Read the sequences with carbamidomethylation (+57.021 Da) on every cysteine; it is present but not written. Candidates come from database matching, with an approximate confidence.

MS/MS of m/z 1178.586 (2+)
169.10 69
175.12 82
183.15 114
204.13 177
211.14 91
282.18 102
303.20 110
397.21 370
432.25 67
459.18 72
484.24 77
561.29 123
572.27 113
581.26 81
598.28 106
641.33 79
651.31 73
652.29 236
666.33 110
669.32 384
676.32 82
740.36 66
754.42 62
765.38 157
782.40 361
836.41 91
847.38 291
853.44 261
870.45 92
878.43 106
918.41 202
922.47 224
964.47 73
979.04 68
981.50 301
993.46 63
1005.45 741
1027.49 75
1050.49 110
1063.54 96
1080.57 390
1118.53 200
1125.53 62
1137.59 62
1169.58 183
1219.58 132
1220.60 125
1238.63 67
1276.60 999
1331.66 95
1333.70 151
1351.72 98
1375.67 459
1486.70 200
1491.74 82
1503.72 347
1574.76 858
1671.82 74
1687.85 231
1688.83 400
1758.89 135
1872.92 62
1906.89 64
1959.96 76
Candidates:
1. PIADSNAIAQVGTISAGNDEEVGK (prob. 99%)
Calculated mass: 2355.1554 Da; Explained intensity: 81%; Bonds covered: 20 of 23; Observed mass: 2355.157 Da; Residues the ladder does not order: P1-I2, G17-N18, G23-K24
Ions assigned: y13 (1276.60); y16 (1574.76); y10 (1005.45); y14 (1375.67); b11 (1080.57); b7 (669.32); b4 (397.21); b8 (782.40); y15 (1503.72); b10 (981.50); y8 (847.38); b9 (853.44); b7-NH3 (652.29); y17 (1687.85); y9 (918.41); y15-NH3 (1486.70); y11 (1118.53); precursor-H2O 2+ (1169.58); y2 (204.13); b8-NH3 (765.38); b14-H2O (1333.70); y18 (1758.89); y12 (1219.58); y5 (561.29); a2 (183.15); y3 (303.20); b6 (598.28); b3 (282.18); b14 (1351.72); b11-NH3 (1063.54); b9-NH3 (836.41); b2 (211.14); y6 (676.32); b6-NH3 (581.26); a7 (641.33); b5 (484.24); y20 (1959.96); b7-H2O (651.31); b10-NH3 (964.47); b13 (1238.63); y4 (432.25); y19 (1872.92); b12 (1137.59)

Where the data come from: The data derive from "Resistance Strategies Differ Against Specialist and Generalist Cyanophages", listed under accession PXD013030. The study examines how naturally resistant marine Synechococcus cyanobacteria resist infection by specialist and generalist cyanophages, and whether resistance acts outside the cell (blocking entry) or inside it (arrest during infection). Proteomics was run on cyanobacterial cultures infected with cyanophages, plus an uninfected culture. The sample: organism: Synechococcus; treatment: cyanophage infection. enzyme=trypsin. For these measurements the instrument was Q Exactive and fragmentation was done by HCD.